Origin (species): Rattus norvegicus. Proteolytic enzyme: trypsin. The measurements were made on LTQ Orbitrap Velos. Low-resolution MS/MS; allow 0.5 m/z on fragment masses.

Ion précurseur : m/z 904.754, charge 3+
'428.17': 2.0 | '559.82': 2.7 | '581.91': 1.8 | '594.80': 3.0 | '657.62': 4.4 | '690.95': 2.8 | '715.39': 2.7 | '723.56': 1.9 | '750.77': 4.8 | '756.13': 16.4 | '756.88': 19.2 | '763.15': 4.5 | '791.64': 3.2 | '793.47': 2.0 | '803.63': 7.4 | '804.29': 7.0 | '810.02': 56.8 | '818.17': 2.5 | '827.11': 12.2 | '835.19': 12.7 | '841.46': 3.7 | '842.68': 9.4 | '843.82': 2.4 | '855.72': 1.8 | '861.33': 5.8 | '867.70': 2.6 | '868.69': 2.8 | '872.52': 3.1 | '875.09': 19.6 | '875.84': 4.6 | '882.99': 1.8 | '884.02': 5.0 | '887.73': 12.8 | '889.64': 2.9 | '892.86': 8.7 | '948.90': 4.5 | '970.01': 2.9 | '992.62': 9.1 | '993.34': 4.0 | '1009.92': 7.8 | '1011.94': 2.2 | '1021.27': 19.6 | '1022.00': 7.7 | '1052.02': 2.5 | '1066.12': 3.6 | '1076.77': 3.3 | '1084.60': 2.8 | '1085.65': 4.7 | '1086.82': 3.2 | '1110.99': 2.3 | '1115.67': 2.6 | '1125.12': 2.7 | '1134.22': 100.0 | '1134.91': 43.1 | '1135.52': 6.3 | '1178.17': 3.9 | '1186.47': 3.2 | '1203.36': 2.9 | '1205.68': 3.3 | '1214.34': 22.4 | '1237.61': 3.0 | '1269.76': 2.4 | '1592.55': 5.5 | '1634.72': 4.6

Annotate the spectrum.
- y(9), 1186.47
- y(12) 2+ +PVK, 756.13
- y(13) 2+ +A, 791.64
- y(14) 2+ +S, 835.19
- y(15) 2+ +D, 892.86
- y(16) 2+ +I, 948.90
- y(17) 2+ +S, 992.62
- y(18) 2+ +G, 1021.27
- y(19) 2+ +E, 1085.65
- y(20) 2+ +P, 1134.22
- y(21) 2+ +C[+57.0215], 1214.34
- y(21) 3+, 810.02
- y(22) 3+ +V, 842.68
- b(23) 2+, 1269.76
- b(4)-H2O, 428.17
- b(14)-H2O 2+, 690.95

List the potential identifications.
EGVC[+57.0215]PEGSIDSAPVKWC[+57.0215]ALSHQER
Chance of being right: 0.99

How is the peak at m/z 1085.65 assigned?
m/z 1085.65 is y(19) 2+: the last 19 residues (EGSIDSAPVKWCALSHQER), charge 2+.